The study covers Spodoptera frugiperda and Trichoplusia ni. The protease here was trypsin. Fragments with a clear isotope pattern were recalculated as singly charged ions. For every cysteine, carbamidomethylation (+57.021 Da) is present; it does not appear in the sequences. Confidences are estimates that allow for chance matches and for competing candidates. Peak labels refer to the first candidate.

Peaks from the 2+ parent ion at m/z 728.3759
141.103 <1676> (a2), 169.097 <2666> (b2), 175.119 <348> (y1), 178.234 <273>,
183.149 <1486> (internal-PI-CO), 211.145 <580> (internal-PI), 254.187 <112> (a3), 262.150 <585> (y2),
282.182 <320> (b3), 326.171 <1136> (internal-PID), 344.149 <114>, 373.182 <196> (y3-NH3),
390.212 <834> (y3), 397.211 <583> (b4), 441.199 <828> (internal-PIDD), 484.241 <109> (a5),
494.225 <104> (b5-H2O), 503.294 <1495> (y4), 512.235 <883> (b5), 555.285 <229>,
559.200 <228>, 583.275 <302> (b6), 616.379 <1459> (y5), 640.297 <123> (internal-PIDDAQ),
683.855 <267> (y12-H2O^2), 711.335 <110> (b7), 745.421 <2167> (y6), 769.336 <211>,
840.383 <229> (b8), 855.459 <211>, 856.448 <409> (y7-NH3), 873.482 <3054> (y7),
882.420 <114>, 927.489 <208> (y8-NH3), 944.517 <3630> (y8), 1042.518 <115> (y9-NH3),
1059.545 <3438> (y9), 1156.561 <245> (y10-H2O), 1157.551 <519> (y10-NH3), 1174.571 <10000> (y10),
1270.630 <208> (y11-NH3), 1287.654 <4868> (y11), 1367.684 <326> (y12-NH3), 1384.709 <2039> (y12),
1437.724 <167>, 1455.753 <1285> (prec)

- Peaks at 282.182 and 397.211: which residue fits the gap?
  Gap 115.029: aspartate (D), residue mass 115.027.

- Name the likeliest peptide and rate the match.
  APIDDAQEILQSR
How sure: 99%

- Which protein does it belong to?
  Protein transport protein SEC23 (LOC113504818, A0A7E5WS01, Trichoplusia ni), residues 687 to 699.

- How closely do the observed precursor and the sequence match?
  +0.5 ppm, based on a calculated m/z of 728.3755.

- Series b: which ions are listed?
  b2, b3, b4, b5, b6, b7 and b8.

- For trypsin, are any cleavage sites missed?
  No, none.